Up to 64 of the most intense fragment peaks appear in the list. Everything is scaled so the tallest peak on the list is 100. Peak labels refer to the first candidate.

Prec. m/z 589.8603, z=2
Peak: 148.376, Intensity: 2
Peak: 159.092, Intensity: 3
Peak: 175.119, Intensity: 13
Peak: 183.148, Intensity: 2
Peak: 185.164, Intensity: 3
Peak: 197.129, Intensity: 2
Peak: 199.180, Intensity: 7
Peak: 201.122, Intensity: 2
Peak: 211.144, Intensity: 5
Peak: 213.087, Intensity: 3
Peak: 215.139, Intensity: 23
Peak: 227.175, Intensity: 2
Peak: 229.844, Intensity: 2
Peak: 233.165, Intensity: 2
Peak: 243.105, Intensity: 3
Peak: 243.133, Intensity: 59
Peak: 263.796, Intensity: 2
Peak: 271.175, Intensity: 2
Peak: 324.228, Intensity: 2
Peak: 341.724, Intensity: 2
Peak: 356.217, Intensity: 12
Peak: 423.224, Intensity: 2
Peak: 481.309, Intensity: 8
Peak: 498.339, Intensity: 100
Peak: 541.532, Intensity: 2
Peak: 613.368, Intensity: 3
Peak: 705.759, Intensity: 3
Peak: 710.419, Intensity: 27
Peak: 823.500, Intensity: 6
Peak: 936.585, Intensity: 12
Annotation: 175.119 -> y1, 183.148 -> internal-LP-CO, 199.180 -> internal-LL-CO, 211.144 -> internal-LP, 213.087 -> internal-PD, 215.139 -> a2, 227.175 -> internal-LL, 243.133 -> b2, 271.175 -> y2-NH3, 324.228 -> internal-LLP, 356.217 -> b3, 423.224 -> internal-LPDP, 481.309 -> y4-NH3, 498.339 -> y4, 613.368 -> y5, 710.419 -> y6, 823.500 -> y7, 936.585 -> y8
Candidate peptides:
- LELLPDPLLR (0.99)
Modified residues: none
Molecular formula: C55H95N13O15
Monoisotopic mass: 1177.7071 Da
Precursor error: -0.9 ppm
Bonds covered: 6 of 9
From protein: Nuclear receptor corepressor 2 (NCOR2, Q9Y618)
Taxon: Homo sapiens
Observed mass: 1177.706 Da
Residues whose order the peaks leave open: L1-E2, P7-L9

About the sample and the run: The sample under study is from Homo sapiens. Experimental condition: material: cells; extract: streptavidin pull-down of biotinylated proteins. The sample was digested using trypsin. The mass spectrometer was Q Exactive HF. The software merged each recognised isotope cluster into one peak at charge 1.